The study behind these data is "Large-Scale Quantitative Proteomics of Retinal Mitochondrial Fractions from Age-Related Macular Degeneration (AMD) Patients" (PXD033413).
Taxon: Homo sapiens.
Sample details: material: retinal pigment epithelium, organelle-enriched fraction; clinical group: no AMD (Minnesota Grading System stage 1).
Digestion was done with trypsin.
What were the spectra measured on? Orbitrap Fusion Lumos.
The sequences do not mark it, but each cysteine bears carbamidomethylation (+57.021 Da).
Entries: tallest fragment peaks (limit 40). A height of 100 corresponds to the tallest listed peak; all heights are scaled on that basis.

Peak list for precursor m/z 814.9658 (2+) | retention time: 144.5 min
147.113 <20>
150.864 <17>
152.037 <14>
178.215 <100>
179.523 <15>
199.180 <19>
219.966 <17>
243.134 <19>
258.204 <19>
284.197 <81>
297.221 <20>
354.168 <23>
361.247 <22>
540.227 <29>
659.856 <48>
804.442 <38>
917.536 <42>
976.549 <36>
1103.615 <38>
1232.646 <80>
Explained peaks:
147.113  y1
361.247  y3
804.442  y7
917.536  y8
1103.615  y9
1232.646  y10
284.197  b3
243.134  int. IE
Proposed peptides:
1. LGLIEWLENTVTLK | 0.99
Modifications: none
Precursor mass error: -0.9 ppm
Bonds covered: 7 of 13
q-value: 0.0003
Protein: DNA-dependent protein kinase catalytic subunit (PRKDC, P78527)
Position in protein: 3800-3813
Precursor neutral mass: 1627.917 Da
Residues the ladder does not order: L1-L3, E8-V11, T12-L13